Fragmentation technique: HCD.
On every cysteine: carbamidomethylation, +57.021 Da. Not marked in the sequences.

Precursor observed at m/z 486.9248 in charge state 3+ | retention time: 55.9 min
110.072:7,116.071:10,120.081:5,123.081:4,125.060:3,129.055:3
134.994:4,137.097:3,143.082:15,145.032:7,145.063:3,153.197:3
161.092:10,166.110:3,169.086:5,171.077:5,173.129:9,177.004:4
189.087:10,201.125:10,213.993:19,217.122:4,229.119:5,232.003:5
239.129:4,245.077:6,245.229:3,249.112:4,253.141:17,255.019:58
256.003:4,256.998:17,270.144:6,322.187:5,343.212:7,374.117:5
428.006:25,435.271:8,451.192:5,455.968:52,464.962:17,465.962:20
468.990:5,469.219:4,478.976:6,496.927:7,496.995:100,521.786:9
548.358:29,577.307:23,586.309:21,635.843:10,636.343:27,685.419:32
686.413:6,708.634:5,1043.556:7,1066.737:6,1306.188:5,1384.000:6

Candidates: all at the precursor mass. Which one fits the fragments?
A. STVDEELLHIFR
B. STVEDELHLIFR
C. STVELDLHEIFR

B, sequence STVEDELHLIFR. Looking at matched b and y ions, we get 7 for A, 9 for B and 6 for C.

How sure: 0.99
Marked peaks: y5 at 685.42; y4 at 548.36; y9-H2O++ at 577.31; y9++ at 586.31; a2 at 161.09; b2 at 189.09; y10++ at 635.84; y8++ at 521.79; y3 at 435.27; y5++ at 343.21; imm(H) at 110.07; b3-H2O at 270.14; y2 at 322.19; imm(F) at 120.08; internal EDE at 374.12; b2-H2O at 171.08